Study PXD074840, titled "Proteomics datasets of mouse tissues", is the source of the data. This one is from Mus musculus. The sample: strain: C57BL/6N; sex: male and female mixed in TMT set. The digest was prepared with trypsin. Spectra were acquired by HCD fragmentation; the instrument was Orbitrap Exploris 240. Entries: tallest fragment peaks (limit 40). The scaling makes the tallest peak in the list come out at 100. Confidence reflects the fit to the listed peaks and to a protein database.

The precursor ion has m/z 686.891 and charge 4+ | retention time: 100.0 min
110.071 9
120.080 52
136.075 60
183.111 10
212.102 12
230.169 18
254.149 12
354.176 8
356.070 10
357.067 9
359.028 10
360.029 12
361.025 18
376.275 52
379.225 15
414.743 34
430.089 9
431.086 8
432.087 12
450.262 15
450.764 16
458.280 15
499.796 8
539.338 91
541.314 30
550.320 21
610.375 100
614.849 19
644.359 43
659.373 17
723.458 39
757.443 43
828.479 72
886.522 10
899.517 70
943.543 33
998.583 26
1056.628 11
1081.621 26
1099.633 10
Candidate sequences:
1. [+229.1629]-VEWIAAVTFAAGTAALGYLAYK[+229.1629], probability 99%
Share of listed intensity explained: 71%
Bonds covered: 14 of 21
Taxon: Mus musculus
Stretches of unproven order: V1-E2, F9-A15
Peak identities: {"120.080": "immonium F", "136.075": "immonium Y", "230.169": "intact tag", "376.275": "y1", "458.280": "b2", "539.338": "y2", "610.375": "y3", "644.359": "b3", "723.458": "y4", "757.443": "b4", "828.479": "b5", "886.522": "y5", "899.517": "b6", "943.543": "y6", "998.583": "b7", "1056.628": "y7", "1081.621": "b8-H2O", "1099.633": "b8"}